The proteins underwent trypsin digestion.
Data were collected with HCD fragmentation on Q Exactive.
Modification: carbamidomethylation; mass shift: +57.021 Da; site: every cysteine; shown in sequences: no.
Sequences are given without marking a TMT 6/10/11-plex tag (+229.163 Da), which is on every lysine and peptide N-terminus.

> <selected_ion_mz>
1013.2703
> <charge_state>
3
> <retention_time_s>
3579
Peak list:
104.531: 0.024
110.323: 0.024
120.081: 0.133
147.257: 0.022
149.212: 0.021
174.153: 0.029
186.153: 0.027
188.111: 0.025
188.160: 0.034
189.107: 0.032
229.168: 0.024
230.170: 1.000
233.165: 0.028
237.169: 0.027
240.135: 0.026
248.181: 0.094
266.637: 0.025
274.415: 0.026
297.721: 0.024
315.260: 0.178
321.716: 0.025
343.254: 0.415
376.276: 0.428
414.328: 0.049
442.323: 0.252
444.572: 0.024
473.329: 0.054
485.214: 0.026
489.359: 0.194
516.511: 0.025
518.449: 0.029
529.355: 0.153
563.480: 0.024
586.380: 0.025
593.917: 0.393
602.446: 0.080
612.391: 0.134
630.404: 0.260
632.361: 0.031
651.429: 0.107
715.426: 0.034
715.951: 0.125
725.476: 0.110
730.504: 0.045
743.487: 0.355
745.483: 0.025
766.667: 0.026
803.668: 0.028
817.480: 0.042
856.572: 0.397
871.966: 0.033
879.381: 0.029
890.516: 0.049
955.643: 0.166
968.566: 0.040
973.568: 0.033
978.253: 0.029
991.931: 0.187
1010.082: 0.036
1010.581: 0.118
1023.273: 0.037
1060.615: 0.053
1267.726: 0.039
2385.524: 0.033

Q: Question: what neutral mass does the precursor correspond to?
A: In daltons, 3036.789, from (m/z − 1.00728) × 3.

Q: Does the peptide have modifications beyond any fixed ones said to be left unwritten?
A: Yes, it has oxidation on M8.

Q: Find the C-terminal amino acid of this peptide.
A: Lysine, symbol K.

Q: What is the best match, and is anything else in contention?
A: LVSTLLVM[Oxidation]GVFSDEDVKQILK (high)

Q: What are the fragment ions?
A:
* 120.081 = immonium F
* 230.170 = whole tag
* 315.260 = a1+
* 343.254 = b1+
* 376.276 = y1+
* 414.328 = a2+
* 442.323 = b2+
* 489.359 = y2+
* 529.355 = b3+
* 593.917 = y6++
* 602.446 = y3+
* 612.391 = b4-H2O+
* 630.404 = b4+
* 651.429 = y7++
* 715.951 = y8++
* 725.476 = b5-H2O+
* 730.504 = y4+
* 743.487 = b5+
* 856.572 = b6+
* 890.516 = y11++
* 955.643 = b7+
* 968.566 = y13++
* 991.931 = parent-CH4SO+++